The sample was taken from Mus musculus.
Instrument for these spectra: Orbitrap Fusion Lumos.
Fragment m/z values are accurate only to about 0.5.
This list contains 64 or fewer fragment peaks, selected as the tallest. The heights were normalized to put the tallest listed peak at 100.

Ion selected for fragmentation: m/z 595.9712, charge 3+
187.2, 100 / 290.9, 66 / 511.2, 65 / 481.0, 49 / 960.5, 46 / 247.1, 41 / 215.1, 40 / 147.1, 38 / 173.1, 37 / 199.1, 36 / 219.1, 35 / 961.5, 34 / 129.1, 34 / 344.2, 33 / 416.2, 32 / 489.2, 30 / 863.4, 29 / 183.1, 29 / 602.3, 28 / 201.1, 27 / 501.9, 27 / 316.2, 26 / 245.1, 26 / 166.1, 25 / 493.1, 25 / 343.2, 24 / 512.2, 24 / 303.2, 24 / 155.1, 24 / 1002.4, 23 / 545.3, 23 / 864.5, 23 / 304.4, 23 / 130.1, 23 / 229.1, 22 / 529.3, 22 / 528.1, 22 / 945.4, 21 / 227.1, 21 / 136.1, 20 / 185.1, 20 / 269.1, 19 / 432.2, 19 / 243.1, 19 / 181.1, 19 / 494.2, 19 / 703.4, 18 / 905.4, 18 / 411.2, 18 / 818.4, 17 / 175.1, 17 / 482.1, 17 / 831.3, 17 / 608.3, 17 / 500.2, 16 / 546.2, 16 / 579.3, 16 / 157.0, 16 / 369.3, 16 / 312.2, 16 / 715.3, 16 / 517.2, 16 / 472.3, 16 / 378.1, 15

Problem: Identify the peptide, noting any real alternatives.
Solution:
- VM[Oxidation]YTPM[Oxidation]APGNYLIGVK: 99%

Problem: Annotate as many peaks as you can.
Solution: 129.1 -> y(1)-18 | 136.1 -> imm. Y | 147.1 -> y(1) | 219.1 -> a(2) | 229.1 -> y(2)-17 or b(2)-18 | 247.1 -> b(2) | 303.2 -> y(3) | 416.2 -> y(4) | 432.2 -> y(8)^2 | 481.0 -> y(9)^2 | 511.2 -> b(4) | 512.2 -> b(4)+i | 529.3 -> y(5) | 608.3 -> b(5) | 863.4 -> y(8) | 905.4 -> b(8)-18 | 960.5 -> y(9) | 961.5 -> y(9)+i